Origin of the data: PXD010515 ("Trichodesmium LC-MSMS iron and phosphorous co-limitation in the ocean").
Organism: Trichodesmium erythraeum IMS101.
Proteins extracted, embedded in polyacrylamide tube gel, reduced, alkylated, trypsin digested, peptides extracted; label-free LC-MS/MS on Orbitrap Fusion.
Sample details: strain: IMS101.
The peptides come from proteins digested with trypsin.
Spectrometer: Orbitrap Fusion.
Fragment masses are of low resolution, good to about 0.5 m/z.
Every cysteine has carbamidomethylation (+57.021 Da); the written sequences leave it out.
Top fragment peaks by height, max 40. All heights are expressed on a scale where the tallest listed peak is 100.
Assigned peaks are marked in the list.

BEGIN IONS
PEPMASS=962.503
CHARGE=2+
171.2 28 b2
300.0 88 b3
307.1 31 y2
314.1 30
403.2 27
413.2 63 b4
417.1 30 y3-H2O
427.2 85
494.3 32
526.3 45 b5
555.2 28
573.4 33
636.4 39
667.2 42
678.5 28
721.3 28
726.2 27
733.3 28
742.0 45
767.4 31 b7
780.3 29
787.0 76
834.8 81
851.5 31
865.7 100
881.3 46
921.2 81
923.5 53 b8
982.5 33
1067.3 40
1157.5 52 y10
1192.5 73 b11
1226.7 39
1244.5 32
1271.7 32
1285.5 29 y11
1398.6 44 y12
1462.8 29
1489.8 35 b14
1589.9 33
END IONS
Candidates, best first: {"VAEIIIQRPGDSPIQQC": "99%"}
PTMs: only the fixed ones | Molecular formula: C82H138N24O27S | Theoretical neutral mass: 1922.9884 Da | Bonds covered: 10 of 16 | Protein: Carboxysome assembly protein CcmM (Tery_3849, Q10XY3) | Cleavage: one end was not made by the enzyme | Residues whose order the peaks leave open: V1-A2, P9-D11, S12-I14, Q16-C17